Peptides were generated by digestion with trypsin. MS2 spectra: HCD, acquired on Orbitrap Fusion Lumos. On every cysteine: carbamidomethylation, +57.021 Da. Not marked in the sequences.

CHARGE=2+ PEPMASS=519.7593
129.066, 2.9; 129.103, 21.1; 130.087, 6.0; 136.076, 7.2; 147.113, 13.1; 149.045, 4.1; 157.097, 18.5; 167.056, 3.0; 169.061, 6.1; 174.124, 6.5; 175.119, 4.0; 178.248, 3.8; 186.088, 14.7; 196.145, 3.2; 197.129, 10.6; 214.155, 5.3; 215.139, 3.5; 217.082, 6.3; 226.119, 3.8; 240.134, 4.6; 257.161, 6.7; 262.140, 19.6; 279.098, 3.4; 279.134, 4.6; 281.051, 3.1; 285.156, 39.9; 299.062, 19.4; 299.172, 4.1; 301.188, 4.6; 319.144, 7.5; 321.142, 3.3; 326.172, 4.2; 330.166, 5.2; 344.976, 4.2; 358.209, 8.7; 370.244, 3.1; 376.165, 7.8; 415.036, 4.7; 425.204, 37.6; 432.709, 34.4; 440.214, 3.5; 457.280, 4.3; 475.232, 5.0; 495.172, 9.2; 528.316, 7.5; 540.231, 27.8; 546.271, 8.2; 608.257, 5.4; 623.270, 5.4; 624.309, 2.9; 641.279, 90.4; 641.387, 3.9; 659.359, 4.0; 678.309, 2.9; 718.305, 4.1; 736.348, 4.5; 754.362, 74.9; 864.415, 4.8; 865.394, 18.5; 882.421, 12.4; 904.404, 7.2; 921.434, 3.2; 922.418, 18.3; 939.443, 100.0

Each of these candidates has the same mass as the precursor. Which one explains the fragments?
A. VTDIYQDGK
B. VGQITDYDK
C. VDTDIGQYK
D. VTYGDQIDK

Candidate B. Looking at matched b and y ions, we get 2 for A, 11 for B, 2 for C and 3 for D.

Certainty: 99%
Fragment ions: y1 at 147.113; y2 at 262.140; y3 at 425.204; y4 at 540.231; y5 at 641.279; y5++ at 321.142; y6 at 754.362; y7 at 882.421; y8 at 939.443; b2 at 157.097; b3 at 285.156; y1-NH3 at 130.087; y5-H2O at 623.270; y6-H2O at 736.348; y7-H2O at 864.415; y7-NH3 at 865.394; y7-H2O++ at 432.709; y8-H2O at 921.434; y8-NH3 at 922.418; a2 at 129.103; a3 at 257.161; internal-GQ at 186.088; internal-IT-H2O at 197.129; internal-IT at 215.139; internal-TD at 217.082; internal-DY at 279.098; internal-GQI at 299.172; internal-ITD at 330.166; internal-TDYD at 495.172; Imm-Y at 136.076